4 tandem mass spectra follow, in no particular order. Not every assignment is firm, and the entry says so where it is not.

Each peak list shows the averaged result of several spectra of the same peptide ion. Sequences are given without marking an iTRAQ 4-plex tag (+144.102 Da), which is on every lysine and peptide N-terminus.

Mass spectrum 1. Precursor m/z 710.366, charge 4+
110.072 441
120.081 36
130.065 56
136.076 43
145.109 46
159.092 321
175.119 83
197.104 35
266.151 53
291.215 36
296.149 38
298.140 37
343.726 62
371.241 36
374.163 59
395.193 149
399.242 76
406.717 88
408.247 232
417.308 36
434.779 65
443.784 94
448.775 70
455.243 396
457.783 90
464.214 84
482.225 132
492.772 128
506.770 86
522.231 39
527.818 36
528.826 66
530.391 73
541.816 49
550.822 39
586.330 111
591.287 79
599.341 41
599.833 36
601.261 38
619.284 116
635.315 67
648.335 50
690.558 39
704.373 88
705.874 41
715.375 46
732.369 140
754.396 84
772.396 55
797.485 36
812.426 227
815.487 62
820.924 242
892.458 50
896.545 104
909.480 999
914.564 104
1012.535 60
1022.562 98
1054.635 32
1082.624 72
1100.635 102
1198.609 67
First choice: KISS[+79.9663]EVWPPAESHLPPESQPVR, tentative, 50%; or KIS[+79.9663]SEVWPPAESHLPPESQPVR, tentative, 50%
The fragments leave the site open.
Protein match: Hematopoietic lineage cell-specific protein (Hcls1, P49710)
Residues: 297-318
Species: Mus musculus
Explained peaks for the first candidate:
110.072 441 imm H
120.081 36 n/a
130.065 56 n/a
136.076 43 n/a
145.109 46 whole tag
159.092 321 imm W
175.119 83 y1
197.104 35 n/a
266.151 53 internal PPA
291.215 36 n/a
296.149 38 n/a
298.140 37 internal PAE
343.726 62 b4-H3PO4++
371.241 36 y3
374.163 59 n/a
395.193 149 internal PPAE
399.242 76 n/a
406.717 88 y7++
408.247 232 b5-H3PO4++
417.308 36 b1
434.779 65 n/a
443.784 94 n/a
448.775 70 n/a
455.243 396 y8++
457.783 90 b6-H3PO4++
464.214 84 n/a
482.225 132 internal PPAES
492.772 128 n/a
506.770 86 b6++
522.231 39 internal PAESH
527.818 36 n/a
528.826 66 n/a
530.391 73 b2
541.816 49 n/a
550.822 39 b7-H3PO4++
586.330 111 y5
591.287 79 n/a
599.341 41 n/a
599.833 36 n/a
601.261 38 n/a
619.284 116 internal PPAESH
635.315 67 internal PAESHL
648.335 50 b8++
690.558 39 n/a
704.373 88 n/a
705.874 41 n/a
715.375 46 y6
732.369 140 n/a
754.396 84 n/a
772.396 55 y14++
797.485 36 n/a
812.426 227 y7
815.487 62 b5-H3PO4
820.924 242 y15++
892.458 50 y8-NH3
896.545 104 n/a
909.480 999 y8
914.564 104 b6-H3PO4
1012.535 60 b6
1022.562 98 y9
1054.635 32 n/a
1082.624 72 n/a
1100.635 102 b7-H3PO4
1198.609 67 b7

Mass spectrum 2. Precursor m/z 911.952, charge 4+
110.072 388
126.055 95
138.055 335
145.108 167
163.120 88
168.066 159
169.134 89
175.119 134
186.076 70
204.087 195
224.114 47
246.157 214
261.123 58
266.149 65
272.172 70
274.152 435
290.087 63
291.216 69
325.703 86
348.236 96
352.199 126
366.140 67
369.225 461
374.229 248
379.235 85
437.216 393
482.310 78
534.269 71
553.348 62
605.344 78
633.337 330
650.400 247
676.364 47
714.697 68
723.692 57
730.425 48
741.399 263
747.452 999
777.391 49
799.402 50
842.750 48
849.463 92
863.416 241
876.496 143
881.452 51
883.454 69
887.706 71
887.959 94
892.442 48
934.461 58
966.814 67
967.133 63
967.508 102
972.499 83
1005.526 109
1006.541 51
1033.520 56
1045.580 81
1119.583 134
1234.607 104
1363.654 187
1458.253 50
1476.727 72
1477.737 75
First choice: EYPVPSLPTRQS[+79.9663]PLQNHLEDNEEPPALPPR, tentative, 50%; or EYPVPS[+79.9663]LPTRQSPLQNHLEDNEEPPALPPR, tentative, 40%
The fragments leave the site open.
Protein match: Hematopoietic lineage cell-specific protein (Hcls1, P49710)
Residues: 322-351
Species: Mus musculus
Explained peaks for the first candidate:
110.072 388 imm H
126.055 95 n/a
138.055 335 n/a
145.108 167 whole tag
163.120 88 n/a
168.066 159 n/a
169.134 89 n/a
175.119 134 y1
186.076 70 n/a
204.087 195 n/a
224.114 47 n/a
246.157 214 a1
261.123 58 internal YP
266.149 65 internal PPA
272.172 70 y2
274.152 435 b1
290.087 63 n/a
291.216 69 n/a
325.703 86 y6++
348.236 96 n/a
352.199 126 y3-NH3
366.140 67 n/a
369.225 461 y3
374.229 248 y7++
379.235 85 internal PPAL
437.216 393 b2
482.310 78 y4
534.269 71 b3
553.348 62 y5
605.344 78 a4
633.337 330 b4
650.400 247 y6
676.364 47 n/a
714.697 68 n/a
723.692 57 b17+++
730.425 48 y7-NH3
741.399 263 b12-H3PO4++
747.452 999 y7
777.391 49 n/a
799.402 50 n/a
842.750 48 b20+++
849.463 92 n/a
863.416 241 n/a
876.496 143 y8
881.452 51 n/a
883.454 69 n/a
887.706 71 n/a
887.959 94 n/a
892.442 48 n/a
934.461 58 n/a
966.814 67 n/a
967.133 63 n/a
967.508 102 b16-H3PO4++
972.499 83 n/a
1005.526 109 n/a
1006.541 51 n/a
1033.520 56 y18++
1045.580 81 n/a
1119.583 134 y10
1234.607 104 y11
1363.654 187 y12
1458.253 50 n/a
1476.727 72 y13
1477.737 75 y13 isotope

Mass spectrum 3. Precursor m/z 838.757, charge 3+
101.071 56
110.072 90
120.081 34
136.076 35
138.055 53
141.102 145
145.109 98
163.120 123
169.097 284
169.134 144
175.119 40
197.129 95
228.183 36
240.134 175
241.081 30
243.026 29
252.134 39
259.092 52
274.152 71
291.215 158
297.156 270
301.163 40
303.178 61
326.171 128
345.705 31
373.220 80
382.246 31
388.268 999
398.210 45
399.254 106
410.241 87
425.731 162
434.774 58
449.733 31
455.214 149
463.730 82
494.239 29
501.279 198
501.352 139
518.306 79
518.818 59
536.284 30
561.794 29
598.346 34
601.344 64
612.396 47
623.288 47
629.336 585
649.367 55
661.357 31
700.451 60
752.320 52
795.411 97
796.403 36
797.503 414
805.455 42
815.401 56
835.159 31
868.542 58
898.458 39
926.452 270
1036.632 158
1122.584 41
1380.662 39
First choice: EVQQPS[+79.9663]MPVEEPAAPAQLPK, firm, 99%
Protein match: Hematopoietic lineage cell-specific protein (Hcls1, P49710)
Residues: 277-296
Species: Mus musculus
Order taken from the database: P5-E11, P12-A13, A16-Q17
Explained peaks:
101.071 56 imm Q
110.072 90 n/a
120.081 34 n/a
136.076 35 n/a
138.055 53 n/a
141.102 145 internal PA-CO
145.109 98 whole tag
163.120 123 n/a
169.097 284 internal PA
169.134 144 internal PV-CO
175.119 40 n/a
197.129 95 internal PV
228.183 36 n/a
240.134 175 internal PAA
241.081 30 internal EE-H2O
243.026 29 n/a
252.134 39 n/a
259.092 52 internal EE
274.152 71 b1
291.215 158 y1
297.156 270 internal PAQ
301.163 40 n/a
303.178 61 n/a
326.171 128 internal PVE
345.705 31 n/a
373.220 80 b2
382.246 31 n/a
388.268 999 y2
398.210 45 n/a
399.254 106 y6++
410.241 87 internal PAQL
425.731 162 n/a
434.774 58 y7++
449.733 31 n/a
455.214 149 internal PVEE
463.730 82 n/a
494.239 29 n/a
501.279 198 b3
501.352 139 y3
518.306 79 n/a
518.818 59 y9++
536.284 30 internal PAAPAQ
561.794 29 n/a
598.346 34 n/a
601.344 64 a4
612.396 47 n/a
623.288 47 n/a
629.336 585 b4
649.367 55 n/a
661.357 31 n/a
700.451 60 y5
752.320 52 n/a
795.411 97 b6-H3PO4
796.403 36 b6-H3PO4 isotope
797.503 414 y6
805.455 42 n/a
815.401 56 n/a
835.159 31 n/a
868.542 58 y7
898.458 39 n/a
926.452 270 b7-H3PO4
1036.632 158 y9
1122.584 41 b9-H3PO4
1380.662 39 b11-H3PO4

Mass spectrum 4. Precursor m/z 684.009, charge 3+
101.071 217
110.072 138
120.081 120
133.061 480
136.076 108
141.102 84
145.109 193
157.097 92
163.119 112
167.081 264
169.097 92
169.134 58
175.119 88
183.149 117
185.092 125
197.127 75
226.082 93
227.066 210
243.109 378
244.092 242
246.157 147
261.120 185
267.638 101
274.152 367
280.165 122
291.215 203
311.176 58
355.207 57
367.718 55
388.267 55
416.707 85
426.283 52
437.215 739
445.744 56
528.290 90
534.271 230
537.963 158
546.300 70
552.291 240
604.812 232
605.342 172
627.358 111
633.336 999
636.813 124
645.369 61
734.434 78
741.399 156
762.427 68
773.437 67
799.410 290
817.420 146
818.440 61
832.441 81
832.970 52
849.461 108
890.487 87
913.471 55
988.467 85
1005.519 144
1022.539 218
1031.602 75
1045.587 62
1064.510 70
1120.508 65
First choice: EYPVPSLPTRQS[+79.9663]PLQN, good, 90%; or EYPVPSLPT[+79.9663]RQSPLQN, speculative, 5%
The fragments leave the site open.
Protein match: Hematopoietic lineage cell-specific protein (Hcls1, P49710)
Residues: 322-337
Species: Mus musculus
Order taken from the database: P5-S6, P8-L14
Explained peaks for the first candidate:
101.071 217 imm Q
110.072 138 n/a
120.081 120 n/a
133.061 480 y1
136.076 108 imm Y
141.102 84 n/a
145.109 193 whole tag
157.097 92 internal PS-CO
163.119 112 n/a
167.081 264 internal PS-H2O
169.097 92 n/a
169.134 58 internal PV-CO
175.119 88 n/a
183.149 117 n/a
185.092 125 internal PS
197.127 75 internal PV
226.082 93 n/a
227.066 210 n/a
243.109 378 y2-H2O
244.092 242 y2-NH3
246.157 147 a1
261.120 185 y2
267.638 101 n/a
274.152 367 b1
280.165 122 n/a
291.215 203 n/a
311.176 58 n/a
355.207 57 internal PTR
367.718 55 n/a
388.267 55 n/a
416.707 85 n/a
426.283 52 n/a
437.215 739 b2
445.744 56 n/a
528.290 90 n/a
534.271 230 b3
537.963 158 n/a
546.300 70 n/a
552.291 240 n/a
604.812 232 n/a
605.342 172 a4
627.358 111 n/a
633.336 999 b4
636.813 124 n/a
645.369 61 n/a
734.434 78 n/a
741.399 156 b12-H3PO4++
762.427 68 n/a
773.437 67 n/a
799.410 290 b6-H2O
817.420 146 b6
818.440 61 n/a
832.441 81 n/a
832.970 52 n/a
849.461 108 n/a
890.487 87 n/a
913.471 55 n/a
988.467 85 n/a
1005.519 144 n/a
1022.539 218 y9-H3PO4
1031.602 75 n/a
1045.587 62 n/a
1064.510 70 n/a
1120.508 65 y9

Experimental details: Species sampled: Mus musculus. The peptide ions were fragmented by HCD.